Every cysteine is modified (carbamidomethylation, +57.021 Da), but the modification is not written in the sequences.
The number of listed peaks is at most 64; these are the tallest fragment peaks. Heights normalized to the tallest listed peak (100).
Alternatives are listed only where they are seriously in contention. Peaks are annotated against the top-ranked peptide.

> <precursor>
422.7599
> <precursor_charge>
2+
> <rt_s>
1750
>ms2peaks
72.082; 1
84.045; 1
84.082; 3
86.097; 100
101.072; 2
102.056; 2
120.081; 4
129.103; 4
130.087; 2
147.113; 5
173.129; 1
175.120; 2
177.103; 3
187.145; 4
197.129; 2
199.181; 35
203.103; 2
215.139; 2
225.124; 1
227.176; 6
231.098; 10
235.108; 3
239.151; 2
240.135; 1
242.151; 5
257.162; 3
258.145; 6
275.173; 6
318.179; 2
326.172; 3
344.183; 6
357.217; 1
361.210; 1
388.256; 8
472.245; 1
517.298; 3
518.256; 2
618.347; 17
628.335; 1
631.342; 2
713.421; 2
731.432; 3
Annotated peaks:
- 86.097: Imm-L/I
- 199.181: a(2)
- 618.347: y(5)
- 231.098: int TE
- 388.256: y(3)
- 227.176: b(2)
- 344.183: int LTE
- 258.145: y(2)-NH3
- 275.173: y(2)
- 147.113: y(1)
- 242.151: int LQ
- 129.103: y(1)-H2O
- 187.145: int LT-CO
- 257.162: y(2)-H2O
- 731.432: y(6)
- 517.298: y(4)
- 84.082: Imm-K-NH3
- 326.172: int LTE-H2O
- 101.072: Imm-Q
- 130.087: y(1)-NH3
- 215.139: int LT
- 203.103: int TE-CO
- 197.129: int LT-H2O
- 713.421: y(6)-H2O
- 102.056: Imm-E
- 472.245: int TELQ
- 84.045: Imm-E-H2O
- 357.217: y(6)-H2O 2+
Likeliest peptide: LLTELQK (99%)
Molecular formula: C38H69N9O12
Calculated monoisotopic mass: 843.5066 Da
Precursor mass error: -1.6 ppm
Cleavages seen: 6 of 6

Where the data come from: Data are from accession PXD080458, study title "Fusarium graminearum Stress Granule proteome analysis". The origin of the sample is Fusarium graminearum. The enzyme used for digestion was trypsin. These spectra were measured on Q Exactive.